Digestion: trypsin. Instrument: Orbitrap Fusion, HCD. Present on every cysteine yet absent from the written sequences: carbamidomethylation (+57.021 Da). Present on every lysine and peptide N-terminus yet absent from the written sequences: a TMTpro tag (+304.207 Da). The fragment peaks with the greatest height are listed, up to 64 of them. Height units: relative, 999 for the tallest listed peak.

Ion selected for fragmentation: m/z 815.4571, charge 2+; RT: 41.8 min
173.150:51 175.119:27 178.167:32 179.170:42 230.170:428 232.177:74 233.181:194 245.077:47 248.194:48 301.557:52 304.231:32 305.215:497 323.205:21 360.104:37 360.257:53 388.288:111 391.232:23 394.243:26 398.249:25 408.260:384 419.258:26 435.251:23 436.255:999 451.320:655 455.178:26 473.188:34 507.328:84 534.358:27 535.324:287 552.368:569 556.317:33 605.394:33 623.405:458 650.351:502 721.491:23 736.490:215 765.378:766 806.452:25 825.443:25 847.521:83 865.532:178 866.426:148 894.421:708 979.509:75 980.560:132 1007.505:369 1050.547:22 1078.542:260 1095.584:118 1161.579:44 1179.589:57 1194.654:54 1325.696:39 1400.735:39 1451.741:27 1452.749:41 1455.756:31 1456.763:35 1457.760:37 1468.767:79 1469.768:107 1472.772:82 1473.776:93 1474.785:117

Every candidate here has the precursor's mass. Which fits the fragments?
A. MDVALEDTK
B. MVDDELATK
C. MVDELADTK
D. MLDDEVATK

Candidate B. Series b and y, matched ions: 8 for A, 16 for B, 10 for C and 8 for D.

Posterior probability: 99%
Fragment ions: 245.08 is DE internal | 305.22 is intact tag | 360.10 is DDE internal | 408.26 is a1 | 436.26 is b1 | 451.32 is y1 | 473.19 is DDEL internal | 507.33 is a2 | 534.36 is y2-H2O | 535.32 is b2 | 552.37 is y2 | 605.39 is y3-H2O | 623.41 is y3 | 650.35 is b3 | 736.49 is y4 | 765.38 is b4 | 806.45 is parent-H2O++ | 847.52 is y5-H2O | 865.53 is y5 | 866.43 is a5 | 894.42 is b5 | 979.51 is a6 | 980.56 is y6 | 1007.51 is b6 | 1050.55 is a7 | 1078.54 is b7 | 1095.58 is y7 | 1161.58 is b8-H2O | 1179.59 is b8 | 1194.65 is y8